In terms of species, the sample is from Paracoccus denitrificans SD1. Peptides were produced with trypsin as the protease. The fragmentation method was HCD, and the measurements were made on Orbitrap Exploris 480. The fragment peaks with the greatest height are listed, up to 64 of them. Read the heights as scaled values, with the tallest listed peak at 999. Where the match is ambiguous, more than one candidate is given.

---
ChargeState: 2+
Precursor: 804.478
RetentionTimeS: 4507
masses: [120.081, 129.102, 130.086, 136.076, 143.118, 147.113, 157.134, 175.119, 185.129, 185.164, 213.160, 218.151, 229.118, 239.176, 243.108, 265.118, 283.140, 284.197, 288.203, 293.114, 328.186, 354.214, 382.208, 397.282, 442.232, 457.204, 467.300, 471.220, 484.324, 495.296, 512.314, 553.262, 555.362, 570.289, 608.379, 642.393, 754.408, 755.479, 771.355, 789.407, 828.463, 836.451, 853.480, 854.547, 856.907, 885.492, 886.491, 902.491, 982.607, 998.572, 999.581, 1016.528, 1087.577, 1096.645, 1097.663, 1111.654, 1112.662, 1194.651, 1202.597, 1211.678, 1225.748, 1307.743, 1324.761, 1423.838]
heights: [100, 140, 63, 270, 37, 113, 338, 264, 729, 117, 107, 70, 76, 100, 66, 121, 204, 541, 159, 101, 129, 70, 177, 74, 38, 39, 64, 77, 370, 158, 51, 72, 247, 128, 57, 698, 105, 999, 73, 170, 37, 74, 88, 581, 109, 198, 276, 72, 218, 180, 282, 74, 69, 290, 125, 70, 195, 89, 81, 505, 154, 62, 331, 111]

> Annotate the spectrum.
157.134 [a2]; 175.119 [y1]; 185.129 [b2]; 185.164 [int IV-CO]; 213.160 [int IV]; 229.118 [int LD]; 243.108 [int NQ]; 284.197 [b3]; 288.203 [y2]; 328.186 [int VLD]; 397.282 [b4]; 442.232 [int VLDN]; 457.204 [int DNQV]; 467.300 [y4-NH3]; 471.220 [int LDNQ]; 484.324 [y4]; 555.362 [y5]; 642.393 [y6]; 754.408 [b7]; 755.479 [y7]; 836.451 [b8-NH3]; 853.480 [b8]; 854.547 [y8]; 982.607 [y9]; 1096.645 [y10]; 1194.651 [y11-NH3]; 1211.678 [y11]; 1307.743 [y12-NH3]; 1324.761 [y12]; 1423.838 [y13]

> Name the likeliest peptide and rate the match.
- AIVLDNQVISAPVIR | very high

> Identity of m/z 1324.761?
The ion observed at m/z 1324.761 is y12. It represents the last 12 residues (LDNQVISAPVIR), charge 1+.

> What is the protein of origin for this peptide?
Protein translocase subunit SecD (secD, A1B1X3), residues 324 to 338.